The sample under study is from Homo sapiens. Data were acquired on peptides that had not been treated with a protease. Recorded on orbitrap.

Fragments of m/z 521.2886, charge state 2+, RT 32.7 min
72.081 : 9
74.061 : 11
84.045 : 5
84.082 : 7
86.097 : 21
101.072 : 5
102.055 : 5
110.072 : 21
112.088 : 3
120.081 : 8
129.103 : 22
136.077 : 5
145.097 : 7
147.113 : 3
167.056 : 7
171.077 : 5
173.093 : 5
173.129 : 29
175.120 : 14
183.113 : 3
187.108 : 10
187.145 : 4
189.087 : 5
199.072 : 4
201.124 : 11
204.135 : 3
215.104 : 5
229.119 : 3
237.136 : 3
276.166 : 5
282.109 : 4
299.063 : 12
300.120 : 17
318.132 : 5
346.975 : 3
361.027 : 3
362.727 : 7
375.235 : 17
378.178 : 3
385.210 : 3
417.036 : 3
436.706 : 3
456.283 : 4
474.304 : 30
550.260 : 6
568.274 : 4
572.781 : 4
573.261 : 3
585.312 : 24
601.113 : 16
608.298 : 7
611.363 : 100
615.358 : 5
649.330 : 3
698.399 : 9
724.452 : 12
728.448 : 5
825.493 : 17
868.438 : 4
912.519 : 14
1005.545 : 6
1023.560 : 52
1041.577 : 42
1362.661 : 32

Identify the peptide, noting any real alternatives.
  ESTIHVVTR (confidence 0.99)

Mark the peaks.
175.12 [y1], 276.17 [y2], 375.24 [y3], 474.30 [y4], 611.36 [y5], 724.45 [y6], 362.73 [y6^2], 825.49 [y7], 912.52 [y8], 318.13 [b3], 568.27 [b5], 199.07 [b2-H2O], 300.12 [b3-H2O], 550.26 [b5-H2O], 649.33 [b6-H2O], 102.06 [a1], 189.09 [a2], 1041.58 [precursor], 173.13 [internal VT-CO], 183.11 [internal VT-H2O], 201.12 [internal VT], 237.14 [internal HV], 72.08 [V immonium], 74.06 [T immonium], 84.05 [E-H2O immonium], 86.10 [L/I immonium], 110.07 [H immonium], 112.09 [R-NH3 immonium]

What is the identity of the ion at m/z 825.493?
The signal at m/z 825.493 corresponds to y7, namely the last 7 residues (TIHVVTR), charge 1+.

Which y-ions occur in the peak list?
y1, y2, y3, y4, y5, y6, y7 and y8.